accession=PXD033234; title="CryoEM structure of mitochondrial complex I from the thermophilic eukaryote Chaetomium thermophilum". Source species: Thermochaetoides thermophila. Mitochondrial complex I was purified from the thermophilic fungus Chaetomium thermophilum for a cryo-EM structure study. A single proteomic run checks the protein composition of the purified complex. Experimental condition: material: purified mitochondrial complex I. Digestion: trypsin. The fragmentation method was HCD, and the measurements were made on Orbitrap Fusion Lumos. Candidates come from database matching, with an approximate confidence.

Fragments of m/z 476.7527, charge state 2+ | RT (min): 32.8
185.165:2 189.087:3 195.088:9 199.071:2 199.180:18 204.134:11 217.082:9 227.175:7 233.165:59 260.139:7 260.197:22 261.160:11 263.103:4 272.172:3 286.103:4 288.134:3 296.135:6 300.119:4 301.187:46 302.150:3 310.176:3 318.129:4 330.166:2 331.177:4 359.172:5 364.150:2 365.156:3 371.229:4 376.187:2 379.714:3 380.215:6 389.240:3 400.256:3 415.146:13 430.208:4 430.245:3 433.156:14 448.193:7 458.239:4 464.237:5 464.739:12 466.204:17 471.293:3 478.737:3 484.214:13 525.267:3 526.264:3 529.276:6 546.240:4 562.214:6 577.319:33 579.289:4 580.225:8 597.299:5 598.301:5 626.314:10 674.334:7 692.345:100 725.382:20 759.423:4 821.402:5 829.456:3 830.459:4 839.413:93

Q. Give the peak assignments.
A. y2 +IK at 260.197, y3 +E at 389.240, y5 +TS at 577.319, y6 +D at 692.345, y7 +F at 839.413, b2 +IF at 261.160, b3 +D at 376.187, y3-H2O at 371.229, y6-H2O at 674.334, y7-H2O at 821.402, a2 at 233.165, internal TS at 189.087, internal DT-H2O at 199.071, internal DT at 217.082, internal FD at 263.103, internal TSE-H2O at 300.119, internal TSE at 318.129, internal SEI at 330.166, internal FDT at 364.150, internal DTSE at 433.156

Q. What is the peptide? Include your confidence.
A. IFDTSEIK
Confidence: 0.98
Other possibilities: none found

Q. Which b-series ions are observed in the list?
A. b2 and b3.

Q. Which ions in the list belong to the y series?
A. y2, y3, y5, y6 and y7.